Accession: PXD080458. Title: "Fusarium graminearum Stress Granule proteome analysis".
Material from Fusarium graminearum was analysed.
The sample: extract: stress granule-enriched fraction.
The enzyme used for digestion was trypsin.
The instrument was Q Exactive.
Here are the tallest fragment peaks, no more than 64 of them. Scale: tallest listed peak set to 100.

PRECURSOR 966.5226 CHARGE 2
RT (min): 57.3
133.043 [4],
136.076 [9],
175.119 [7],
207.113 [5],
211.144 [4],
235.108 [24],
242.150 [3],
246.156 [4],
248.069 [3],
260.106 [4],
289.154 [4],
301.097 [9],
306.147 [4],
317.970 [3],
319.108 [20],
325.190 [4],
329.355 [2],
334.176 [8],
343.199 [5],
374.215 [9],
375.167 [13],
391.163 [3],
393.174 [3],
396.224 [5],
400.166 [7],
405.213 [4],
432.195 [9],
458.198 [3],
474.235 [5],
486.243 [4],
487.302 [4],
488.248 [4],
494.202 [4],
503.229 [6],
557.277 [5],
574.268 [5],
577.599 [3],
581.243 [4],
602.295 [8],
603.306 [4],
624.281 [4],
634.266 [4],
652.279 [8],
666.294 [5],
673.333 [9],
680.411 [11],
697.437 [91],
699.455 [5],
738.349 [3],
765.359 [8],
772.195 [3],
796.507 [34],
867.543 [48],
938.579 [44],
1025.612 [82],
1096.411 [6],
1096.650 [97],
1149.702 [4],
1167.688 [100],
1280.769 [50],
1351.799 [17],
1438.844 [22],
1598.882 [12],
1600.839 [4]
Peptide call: YAVC(cam)SALAASAAVPLLQAR
Match confidence: 99%
Other possibilities: none found
Formula: C85H142N24O25S
Monoisotopic mass: 1931.0299 Da
Precursor error: +0.4 ppm
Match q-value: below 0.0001
Precursor neutral mass: 1931.031 Da
Order taken from the database: Y1-A2, P14-L15
Assignments:
133.043 [4] "imm(C(cam))",
136.076 [9] "imm(Y)",
175.119 [7] "y1",
207.113 [5] "a2",
211.144 [4] "internal PL",
235.108 [24] "b2",
242.150 [3] "internal LQ",
246.156 [4] "y2",
248.069 [3] "internal C(cam)S",
260.106 [4] "internal VC(cam)",
289.154 [4] "?",
301.097 [9] "internal C(cam)SA-H2O",
306.147 [4] "?",
317.970 [3] "?",
319.108 [20] "internal C(cam)SA",
325.190 [4] "?",
329.355 [2] "?",
334.176 [8] "b3",
343.199 [5] "internal SALA",
374.215 [9] "y3",
375.167 [13] "?",
391.163 [3] "?",
393.174 [3] "?",
396.224 [5] "?",
400.166 [7] "?",
405.213 [4] "?",
432.195 [9] "internal C(cam)SAL",
458.198 [3] "?",
474.235 [5] "?",
486.243 [4] "?",
487.302 [4] "y4",
488.248 [4] "?",
494.202 [4] "?",
503.229 [6] "?",
557.277 [5] "?",
574.268 [5] "?",
577.599 [3] "?",
581.243 [4] "b5",
602.295 [8] "?",
603.306 [4] "?",
624.281 [4] "a6",
634.266 [4] "b6-H2O",
652.279 [8] "b6",
666.294 [5] "?",
673.333 [9] "?",
680.411 [11] "y6-NH3",
697.437 [91] "y6",
699.455 [5] "?",
738.349 [3] "?",
765.359 [8] "b7",
772.195 [3] "?",
796.507 [34] "y7",
867.543 [48] "y8",
938.579 [44] "y9",
1025.612 [82] "y10",
1096.411 [6] "?",
1096.650 [97] "y11",
1149.702 [4] "?",
1167.688 [100] "y12",
1280.769 [50] "y13",
1351.799 [17] "y14",
1438.844 [22] "y15",
1598.882 [12] "y16",
1600.839 [4] "?"